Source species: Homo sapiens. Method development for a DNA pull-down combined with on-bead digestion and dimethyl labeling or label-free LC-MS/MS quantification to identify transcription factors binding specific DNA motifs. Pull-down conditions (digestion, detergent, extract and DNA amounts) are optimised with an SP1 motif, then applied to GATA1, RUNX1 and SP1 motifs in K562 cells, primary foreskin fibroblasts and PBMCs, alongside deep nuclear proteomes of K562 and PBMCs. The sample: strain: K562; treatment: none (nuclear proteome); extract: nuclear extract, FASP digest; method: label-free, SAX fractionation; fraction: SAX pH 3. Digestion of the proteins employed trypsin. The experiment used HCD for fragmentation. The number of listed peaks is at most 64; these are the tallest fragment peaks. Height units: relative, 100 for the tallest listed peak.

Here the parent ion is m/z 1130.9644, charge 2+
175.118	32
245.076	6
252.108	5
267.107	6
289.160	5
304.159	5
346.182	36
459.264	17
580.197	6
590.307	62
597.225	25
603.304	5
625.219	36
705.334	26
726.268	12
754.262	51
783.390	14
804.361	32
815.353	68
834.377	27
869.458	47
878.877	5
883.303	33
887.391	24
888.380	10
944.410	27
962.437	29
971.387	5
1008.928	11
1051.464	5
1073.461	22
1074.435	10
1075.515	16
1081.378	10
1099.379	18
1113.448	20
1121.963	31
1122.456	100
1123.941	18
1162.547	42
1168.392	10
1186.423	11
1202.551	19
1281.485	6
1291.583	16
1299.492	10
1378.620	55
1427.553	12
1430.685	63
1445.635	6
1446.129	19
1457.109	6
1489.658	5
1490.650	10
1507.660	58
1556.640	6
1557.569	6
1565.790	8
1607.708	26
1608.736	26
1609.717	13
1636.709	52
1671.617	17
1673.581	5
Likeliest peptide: DEENHEESESLQEDMLGNR
Conf.: almost certain
Mods: none; Chemical formula: C88H137N27O41S; Error: -1.9 ppm; Bond coverage: 18 of 18; Taxon: Homo sapiens
Fragment ions: 1122.456 prec-NH3++ | 590.307 y5 | 1507.660 y13 | 1378.620 y12 | 1636.709 y14 | 754.262 b6 | 1162.547 y10 | 346.182 y3 | 625.219 b5 | 883.303 b7 | 175.118 y1 | 1121.963 prec-H2O++ | 962.437 y8 | 944.410 y16++ | 834.377 y7 | 705.334 y6 | 597.225 a5 | 887.391 y15++ | 1073.461 y18++ | 1099.379 b9 | 1671.617 b14 | 459.264 y4 | 1291.583 y11 | 1075.515 y9 | 1427.553 b12 | 726.268 a6 | 1008.928 y17++ | 1081.378 b9-H2O | 1299.492 b11 | 1490.650 y13-NH3 | 1168.392 b10-H2O | 1281.485 b11-H2O | 267.107 internal HE | 245.076 b2 | 252.108 internal NH | 289.160 y2 | 1489.658 y13-H2O | 878.877 y15-NH3++